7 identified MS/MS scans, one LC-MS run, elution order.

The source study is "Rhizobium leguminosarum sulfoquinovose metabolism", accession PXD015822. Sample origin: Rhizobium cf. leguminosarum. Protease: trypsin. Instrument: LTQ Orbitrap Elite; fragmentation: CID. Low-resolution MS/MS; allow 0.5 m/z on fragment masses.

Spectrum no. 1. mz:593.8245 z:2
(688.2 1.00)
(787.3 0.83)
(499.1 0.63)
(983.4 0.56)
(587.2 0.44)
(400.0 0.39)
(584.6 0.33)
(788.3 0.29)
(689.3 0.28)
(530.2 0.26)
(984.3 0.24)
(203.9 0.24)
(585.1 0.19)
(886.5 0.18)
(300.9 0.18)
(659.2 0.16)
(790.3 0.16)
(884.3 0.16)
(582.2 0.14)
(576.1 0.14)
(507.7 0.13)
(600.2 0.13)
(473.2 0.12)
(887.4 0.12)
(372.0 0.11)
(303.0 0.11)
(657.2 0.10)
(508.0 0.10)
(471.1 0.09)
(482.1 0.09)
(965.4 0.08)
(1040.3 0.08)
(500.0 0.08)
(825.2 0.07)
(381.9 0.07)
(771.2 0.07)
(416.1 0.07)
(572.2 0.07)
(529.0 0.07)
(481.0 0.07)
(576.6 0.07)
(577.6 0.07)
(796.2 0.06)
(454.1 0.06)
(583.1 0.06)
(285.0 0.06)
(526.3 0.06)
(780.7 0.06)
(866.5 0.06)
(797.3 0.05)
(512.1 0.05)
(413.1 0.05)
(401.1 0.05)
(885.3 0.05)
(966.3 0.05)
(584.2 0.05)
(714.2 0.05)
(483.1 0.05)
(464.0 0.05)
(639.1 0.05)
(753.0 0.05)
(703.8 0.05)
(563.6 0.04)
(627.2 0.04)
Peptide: GDQVVTGGGLVGK - 99%
Monoisotopic mass: 1185.6354 Da
Bond coverage: 11 of 12
Fragment assignments:
- y2, 203.9
- y3, 303.0
- y4, 416.1
- y5, 473.2
- y6, 530.2
- y7, 587.2
- y8, 688.2
- y9, 787.3
- y10, 886.5
- y11++, 507.7
- b3, 300.9
- b4, 400.0
- b5, 499.1
- b6, 600.2
- b7, 657.2
- b8, 714.2
- b9, 771.2
- b10, 884.3
- b11, 983.4
- b12, 1040.3
- b4-H2O, 381.9
- b5-H2O, 481.0
- b5-NH3, 482.1
- b6-H2O, 582.2
- b7-H2O, 639.1
- b11-H2O, 965.4
- a4, 372.0
- a5, 471.1
- a6, 572.2
- p-H2O++, 584.6
- b4 isotope, 401.1
- b5 isotope, 500.0
- y8 isotope, 689.3
- y9 isotope, 788.3
- b10 isotope, 885.3
- y10 isotope, 887.4
- b11 isotope, 984.3

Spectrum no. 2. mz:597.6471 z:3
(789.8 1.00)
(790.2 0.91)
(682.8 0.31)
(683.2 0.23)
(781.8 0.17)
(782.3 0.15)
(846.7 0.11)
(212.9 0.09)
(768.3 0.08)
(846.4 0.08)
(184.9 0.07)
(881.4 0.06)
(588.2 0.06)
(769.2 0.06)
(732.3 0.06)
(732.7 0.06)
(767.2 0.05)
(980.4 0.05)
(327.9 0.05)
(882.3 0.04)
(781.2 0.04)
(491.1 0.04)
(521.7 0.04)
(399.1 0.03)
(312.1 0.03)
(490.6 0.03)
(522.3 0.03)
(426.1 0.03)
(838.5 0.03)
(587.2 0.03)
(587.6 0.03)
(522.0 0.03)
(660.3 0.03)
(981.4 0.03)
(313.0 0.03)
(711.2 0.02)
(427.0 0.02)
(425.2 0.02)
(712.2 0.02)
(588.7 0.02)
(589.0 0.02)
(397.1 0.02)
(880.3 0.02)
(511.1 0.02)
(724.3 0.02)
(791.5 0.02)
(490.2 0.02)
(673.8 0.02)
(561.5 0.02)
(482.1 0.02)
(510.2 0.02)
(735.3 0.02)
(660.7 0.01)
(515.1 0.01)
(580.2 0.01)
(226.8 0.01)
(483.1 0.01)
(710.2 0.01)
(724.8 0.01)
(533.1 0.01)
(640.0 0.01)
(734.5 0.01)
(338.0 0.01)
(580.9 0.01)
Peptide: VLDVPVEIVDADHQNK - 90%
Monoisotopic mass: 1789.9210 Da
Bond coverage: 4 of 15
Fragment assignments:
- y12++, 682.8
- y13++, 732.3
- y14++, 789.8
- y15++, 846.7
- b2, 212.9

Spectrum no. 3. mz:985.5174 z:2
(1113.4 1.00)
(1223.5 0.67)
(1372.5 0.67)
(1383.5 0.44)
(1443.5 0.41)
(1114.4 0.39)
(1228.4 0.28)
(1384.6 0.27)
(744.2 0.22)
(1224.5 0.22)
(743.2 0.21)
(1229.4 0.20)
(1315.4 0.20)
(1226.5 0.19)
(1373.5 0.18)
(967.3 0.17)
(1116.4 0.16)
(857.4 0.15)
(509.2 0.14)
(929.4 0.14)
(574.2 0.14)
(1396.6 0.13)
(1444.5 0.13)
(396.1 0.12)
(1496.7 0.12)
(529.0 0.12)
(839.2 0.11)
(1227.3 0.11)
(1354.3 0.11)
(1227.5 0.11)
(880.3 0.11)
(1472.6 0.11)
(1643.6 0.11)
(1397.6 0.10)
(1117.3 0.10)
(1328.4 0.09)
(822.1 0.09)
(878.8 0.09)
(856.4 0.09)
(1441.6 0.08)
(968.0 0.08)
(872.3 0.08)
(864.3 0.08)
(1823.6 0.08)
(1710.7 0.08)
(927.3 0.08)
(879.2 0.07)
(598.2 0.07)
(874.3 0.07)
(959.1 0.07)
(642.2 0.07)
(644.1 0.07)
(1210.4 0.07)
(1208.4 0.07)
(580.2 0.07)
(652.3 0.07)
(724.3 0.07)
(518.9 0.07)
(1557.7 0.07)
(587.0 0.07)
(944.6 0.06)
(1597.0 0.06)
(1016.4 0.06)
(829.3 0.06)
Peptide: NVLSIAGSDPSGGAGIQADLK - 90%
Monoisotopic mass: 1969.0116 Da
Bond coverage: 14 of 20
Fragment assignments:
- y5, 574.2
- y7, 744.2
- y9, 872.3
- y10, 929.4
- y11, 1016.4
- y12, 1113.4
- y13, 1228.4
- y14, 1315.4
- y15, 1372.5
- y16, 1443.5
- y18, 1643.6
- y18++, 822.1
- y19++, 878.8
- b6, 598.2
- b9, 857.4
- b14, 1226.5
- b16, 1396.6
- b19, 1710.7
- b20, 1823.6
- y13-H2O, 1210.4
- b4-H2O, 396.1
- b5-H2O, 509.2
- b6-H2O, 580.2
- b8-H2O, 724.3
- b9-H2O, 839.2
- b14-H2O, 1208.4
- a9, 829.3
- a17, 1496.7
- y12 isotope, 1114.4
- b14 isotope, 1227.3
- y13 isotope, 1229.4
- y15 isotope, 1373.5
- b16 isotope, 1397.6
- y16 isotope, 1444.5

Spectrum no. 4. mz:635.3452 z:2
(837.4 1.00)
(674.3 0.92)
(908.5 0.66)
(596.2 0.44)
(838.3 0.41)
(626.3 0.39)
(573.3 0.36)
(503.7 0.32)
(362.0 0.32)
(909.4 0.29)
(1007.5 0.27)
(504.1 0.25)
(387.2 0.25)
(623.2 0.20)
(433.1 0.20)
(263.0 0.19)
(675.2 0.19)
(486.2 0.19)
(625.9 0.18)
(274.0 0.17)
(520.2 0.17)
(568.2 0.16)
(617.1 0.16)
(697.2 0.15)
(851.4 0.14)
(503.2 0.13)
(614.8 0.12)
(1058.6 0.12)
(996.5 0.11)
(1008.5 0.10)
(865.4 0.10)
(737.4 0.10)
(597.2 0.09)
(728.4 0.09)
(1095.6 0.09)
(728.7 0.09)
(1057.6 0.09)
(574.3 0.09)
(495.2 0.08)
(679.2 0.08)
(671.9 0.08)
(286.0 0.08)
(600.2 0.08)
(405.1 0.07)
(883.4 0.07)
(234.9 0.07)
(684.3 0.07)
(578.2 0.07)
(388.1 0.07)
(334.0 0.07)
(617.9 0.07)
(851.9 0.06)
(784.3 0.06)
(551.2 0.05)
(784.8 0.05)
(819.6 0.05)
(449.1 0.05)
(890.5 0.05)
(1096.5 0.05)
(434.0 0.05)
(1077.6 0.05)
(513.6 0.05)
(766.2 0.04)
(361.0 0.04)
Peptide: FDVAYTSVLVR - 99%
Monoisotopic mass: 1268.6765 Da
Bond coverage: 9 of 10
Fragment assignments:
- y2, 274.0
- y3, 387.2
- y4, 486.2
- y5, 573.3
- y6, 674.3
- y7, 837.4
- y8, 908.5
- y9, 1007.5
- y9++, 504.1
- b2, 263.0
- b3, 362.0
- b4, 433.1
- b5, 596.2
- b6, 697.2
- b7, 784.3
- b8, 883.4
- b9, 996.5
- b10, 1095.6
- y8-H2O, 890.5
- b5-H2O, 578.2
- b6-H2O, 679.2
- b7-H2O, 766.2
- b8-H2O, 865.4
- b10-H2O, 1077.6
- a2, 234.9
- a3, 334.0
- a4, 405.1
- a5, 568.2
- p-H2O++, 626.3
- y3 isotope, 388.1
- b4 isotope, 434.0
- y5 isotope, 574.3
- b5 isotope, 597.2
- y6 isotope, 675.2
- y7 isotope, 838.3
- y8 isotope, 909.4
- y9 isotope, 1008.5
- b10 isotope, 1096.5

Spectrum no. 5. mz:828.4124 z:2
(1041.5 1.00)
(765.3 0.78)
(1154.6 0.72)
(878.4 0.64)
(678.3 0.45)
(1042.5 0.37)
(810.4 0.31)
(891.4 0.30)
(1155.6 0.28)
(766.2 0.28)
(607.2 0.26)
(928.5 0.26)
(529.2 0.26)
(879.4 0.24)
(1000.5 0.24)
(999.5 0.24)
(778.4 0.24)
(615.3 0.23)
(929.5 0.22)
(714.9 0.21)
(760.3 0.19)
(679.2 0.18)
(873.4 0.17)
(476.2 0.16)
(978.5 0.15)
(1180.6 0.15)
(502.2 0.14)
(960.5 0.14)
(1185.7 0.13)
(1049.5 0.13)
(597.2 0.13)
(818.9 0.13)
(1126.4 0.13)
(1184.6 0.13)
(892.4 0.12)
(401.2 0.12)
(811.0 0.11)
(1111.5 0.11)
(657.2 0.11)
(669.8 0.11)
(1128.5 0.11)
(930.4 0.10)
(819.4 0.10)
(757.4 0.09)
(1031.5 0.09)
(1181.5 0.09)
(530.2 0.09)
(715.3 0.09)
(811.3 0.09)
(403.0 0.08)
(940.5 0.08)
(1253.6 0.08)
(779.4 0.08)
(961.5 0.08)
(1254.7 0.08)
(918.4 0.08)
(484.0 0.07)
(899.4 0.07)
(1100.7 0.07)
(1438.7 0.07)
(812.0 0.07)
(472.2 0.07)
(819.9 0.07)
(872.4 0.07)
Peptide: VTSDVLYLSAMEEAK - 99%
Monoisotopic mass: 1654.8124 Da
Bond coverage: 8 of 14
Fragment assignments:
- y4, 476.2
- y5, 607.2
- y6, 678.3
- y7, 765.3
- y8, 878.4
- y9, 1041.5
- y10, 1154.6
- y11, 1253.6
- b4, 403.0
- b5, 502.2
- b6, 615.3
- b7, 778.4
- b8, 891.4
- b9, 978.5
- b10, 1049.5
- b11, 1180.6
- b5-H2O, 484.0
- b6-H2O, 597.2
- b7-H2O, 760.3
- b8-H2O, 873.4
- b9-H2O, 960.5
- b10-H2O, 1031.5
- p-H2O++, 819.4
- y6 isotope, 679.2
- y7 isotope, 766.2
- b7 isotope, 779.4
- y8 isotope, 879.4
- b8 isotope, 892.4
- b9-H2O isotope, 961.5
- y9 isotope, 1042.5
- y10 isotope, 1155.6
- b11 isotope, 1181.5
- y11 isotope, 1254.7

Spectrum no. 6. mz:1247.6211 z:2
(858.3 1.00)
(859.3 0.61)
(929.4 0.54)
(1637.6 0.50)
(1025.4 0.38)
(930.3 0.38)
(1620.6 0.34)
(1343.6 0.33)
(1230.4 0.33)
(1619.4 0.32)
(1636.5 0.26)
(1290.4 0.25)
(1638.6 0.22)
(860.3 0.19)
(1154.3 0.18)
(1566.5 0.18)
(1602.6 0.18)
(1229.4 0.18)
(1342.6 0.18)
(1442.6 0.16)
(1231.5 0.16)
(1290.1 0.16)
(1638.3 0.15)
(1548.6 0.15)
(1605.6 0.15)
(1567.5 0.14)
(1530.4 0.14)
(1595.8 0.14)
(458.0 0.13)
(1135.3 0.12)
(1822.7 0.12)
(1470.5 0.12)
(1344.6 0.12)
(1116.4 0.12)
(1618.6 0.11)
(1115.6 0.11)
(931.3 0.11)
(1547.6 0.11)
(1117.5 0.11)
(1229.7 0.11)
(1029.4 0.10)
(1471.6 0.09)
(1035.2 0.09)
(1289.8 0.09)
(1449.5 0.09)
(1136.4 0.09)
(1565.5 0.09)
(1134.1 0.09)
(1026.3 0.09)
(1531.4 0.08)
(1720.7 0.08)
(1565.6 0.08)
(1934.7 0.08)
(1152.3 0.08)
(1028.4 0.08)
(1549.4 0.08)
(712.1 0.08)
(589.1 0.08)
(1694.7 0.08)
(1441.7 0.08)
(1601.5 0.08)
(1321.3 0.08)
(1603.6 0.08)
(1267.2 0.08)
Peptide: ENTSELTDYVLNSVAPGDVLMVK - 90%
Monoisotopic mass: 2493.2309 Da
Bond coverage: 7 of 22
Fragment assignments:
- y5, 589.1
- y8, 858.3
- y9, 929.4
- y10, 1028.4
- y11, 1115.6
- y13, 1342.6
- y14, 1441.7
- b10, 1152.3
- b14, 1565.5
- b9-H2O, 1035.2
- b10-NH3, 1135.3
- b13-NH3, 1449.5
- b14-H2O, 1547.6
- b14-NH3, 1548.6
- b15-H2O, 1618.6
- a9, 1025.4
- y8 isotope, 859.3
- y9 isotope, 930.3
- b10-NH3 isotope, 1136.4

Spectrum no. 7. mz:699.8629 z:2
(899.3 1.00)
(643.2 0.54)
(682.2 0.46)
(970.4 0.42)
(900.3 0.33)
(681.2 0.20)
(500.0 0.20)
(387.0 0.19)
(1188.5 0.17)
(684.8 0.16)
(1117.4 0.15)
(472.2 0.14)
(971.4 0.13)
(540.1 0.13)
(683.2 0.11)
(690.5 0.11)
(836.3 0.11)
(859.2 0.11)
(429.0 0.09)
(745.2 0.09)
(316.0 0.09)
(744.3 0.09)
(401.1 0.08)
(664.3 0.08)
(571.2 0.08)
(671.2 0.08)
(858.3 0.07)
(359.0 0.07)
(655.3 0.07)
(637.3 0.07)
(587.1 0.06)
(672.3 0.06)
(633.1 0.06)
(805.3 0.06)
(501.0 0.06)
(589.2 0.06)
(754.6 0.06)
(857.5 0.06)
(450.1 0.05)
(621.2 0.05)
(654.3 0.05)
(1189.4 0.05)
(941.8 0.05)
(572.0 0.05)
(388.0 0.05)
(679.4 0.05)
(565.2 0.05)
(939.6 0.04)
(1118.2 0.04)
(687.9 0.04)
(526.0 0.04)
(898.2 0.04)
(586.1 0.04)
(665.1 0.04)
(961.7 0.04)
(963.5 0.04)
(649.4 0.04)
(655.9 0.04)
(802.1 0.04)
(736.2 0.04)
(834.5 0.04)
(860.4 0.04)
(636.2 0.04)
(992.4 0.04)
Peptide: LPAFAPFDFFAR - 99%
Monoisotopic mass: 1397.7132 Da
Bond coverage: 7 of 11
Fragment assignments:
- y4, 540.1
- y5, 655.3
- y7, 899.3
- y7++, 450.1
- y8, 970.4
- y9, 1117.4
- y10, 1188.5
- y11++, 643.2
- b4, 429.0
- b5, 500.0
- b7, 744.3
- b8, 859.2
- a4, 401.1
- a5, 472.2
- p-H2O++, 690.5
- b5 isotope, 501.0
- b8 isotope, 860.4
- y7 isotope, 900.3
- y8 isotope, 971.4
- y9 isotope, 1118.2
- y10 isotope, 1189.4